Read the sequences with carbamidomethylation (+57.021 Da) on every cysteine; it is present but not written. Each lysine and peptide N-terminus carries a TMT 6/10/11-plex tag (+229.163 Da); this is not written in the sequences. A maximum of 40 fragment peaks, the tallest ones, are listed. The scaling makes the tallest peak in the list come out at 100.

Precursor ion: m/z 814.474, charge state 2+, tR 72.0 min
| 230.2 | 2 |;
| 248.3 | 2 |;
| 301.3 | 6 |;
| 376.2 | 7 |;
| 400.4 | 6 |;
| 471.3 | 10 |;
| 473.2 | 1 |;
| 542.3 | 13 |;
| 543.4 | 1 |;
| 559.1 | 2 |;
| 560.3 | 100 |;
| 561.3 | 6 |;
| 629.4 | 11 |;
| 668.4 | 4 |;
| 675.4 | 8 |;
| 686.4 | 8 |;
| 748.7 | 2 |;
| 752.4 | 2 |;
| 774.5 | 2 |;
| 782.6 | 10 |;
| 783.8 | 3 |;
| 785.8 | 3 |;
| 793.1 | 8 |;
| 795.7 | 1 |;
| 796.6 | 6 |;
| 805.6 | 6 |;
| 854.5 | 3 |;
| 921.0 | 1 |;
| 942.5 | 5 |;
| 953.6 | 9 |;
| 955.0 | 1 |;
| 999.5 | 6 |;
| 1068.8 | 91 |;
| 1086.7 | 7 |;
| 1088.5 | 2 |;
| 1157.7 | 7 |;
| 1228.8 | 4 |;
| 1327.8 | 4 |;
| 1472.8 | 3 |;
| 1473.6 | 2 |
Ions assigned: {"301.3": "b1", "376.2": "y1", "400.4": "b2", "471.3": "b3", "542.3": "b4", "560.3": "y3", "561.3": "y3 iso1", "629.4": "b5", "668.4": "b6-H2O", "675.4": "y4", "686.4": "b6", "774.5": "y5", "805.6": "prec-H2O^2+", "854.5": "b8", "942.5": "y7", "953.6": "b9", "999.5": "y8", "1068.8": "b10", "1086.7": "y9", "1157.7": "y10", "1228.8": "y11", "1327.8": "y12"}
Peptide matches:
* AVAASGPAVDPSK (confident, 99%)
Formula: C66[13C]8H124N16[15N]2O22
Matched intensity: 86%
Cleavages seen: 10 of 12
From protein: E3 ubiquitin-protein ligase HERC2 (PAPYR_6903, A0ABQ8UH86)
Residues: 402-414

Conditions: The sample analysed here came from Paratrimastix pyriformis. Sample conditions: material: cells; tmt channels: differential centrifugation subcellular fractions (LOPIT). Proteins were cut into peptides with trypsin. Instrument = Orbitrap Fusion; fragmentation = CID. Low-resolution MS/MS; allow 0.5 m/z on fragment masses.